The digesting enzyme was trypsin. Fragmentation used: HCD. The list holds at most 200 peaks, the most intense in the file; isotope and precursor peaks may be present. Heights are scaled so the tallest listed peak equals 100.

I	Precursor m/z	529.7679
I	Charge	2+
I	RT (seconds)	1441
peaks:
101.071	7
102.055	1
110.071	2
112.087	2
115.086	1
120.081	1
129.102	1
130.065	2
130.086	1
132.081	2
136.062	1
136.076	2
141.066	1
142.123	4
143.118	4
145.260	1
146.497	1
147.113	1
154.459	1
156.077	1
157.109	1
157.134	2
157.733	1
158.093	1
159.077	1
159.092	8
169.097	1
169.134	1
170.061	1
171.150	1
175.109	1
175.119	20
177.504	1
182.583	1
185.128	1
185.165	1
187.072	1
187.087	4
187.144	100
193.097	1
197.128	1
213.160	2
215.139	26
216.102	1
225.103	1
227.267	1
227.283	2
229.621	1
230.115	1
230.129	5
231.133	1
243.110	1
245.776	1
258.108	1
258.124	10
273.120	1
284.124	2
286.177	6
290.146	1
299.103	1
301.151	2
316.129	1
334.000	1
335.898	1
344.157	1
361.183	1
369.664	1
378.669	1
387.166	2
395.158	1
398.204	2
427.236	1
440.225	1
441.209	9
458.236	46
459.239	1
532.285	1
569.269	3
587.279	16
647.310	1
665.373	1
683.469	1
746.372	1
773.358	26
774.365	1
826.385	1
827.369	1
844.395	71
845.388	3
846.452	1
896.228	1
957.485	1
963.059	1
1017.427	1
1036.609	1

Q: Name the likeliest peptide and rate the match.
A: TIAWEPADR
Probability: 0.99
Other candidates: none found

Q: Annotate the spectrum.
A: 187.144 a2 | 844.395 y7 | 458.236 y4 | 773.358 y6 | 215.139 b2 | 175.119 y1 | 587.279 y5 | 258.124 AW internal | 441.209 y4-17 | 159.092 W immonium | 286.177 b3 | 230.129 AW-28 internal | 569.269 y5-18 | 284.124 PAD internal | 387.166 AWE internal | 112.087 R-17 immonium | 157.134 IA-28 internal | 361.183 y3 | 158.093 y1-17 | 273.120 y2-17 | 185.128 IA internal | 316.129 WE internal | 197.128 b2-18 | 774.365 y6 M+1 | 459.239 y4 M+1 | 440.225 y4-18 | 290.146 y2 | 827.369 y7-17 | 957.485 y8 | 378.669 y6-17^2+ | 826.385 y7-18 | 102.055 E immonium | 231.133 AW-28 internal M+1 | 169.097 PA internal | 159.077 AD-28 internal | 157.109 y1-18 | 187.072 AD internal | 344.157 y3-17 | 229.621 y4^2+

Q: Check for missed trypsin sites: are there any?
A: No missed sites.

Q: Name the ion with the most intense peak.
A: m/z: 187.144 | Ion: a2 | Description: the first 2 residues (TI), charge 1+, minus CO

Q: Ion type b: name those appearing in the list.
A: b2 and b3.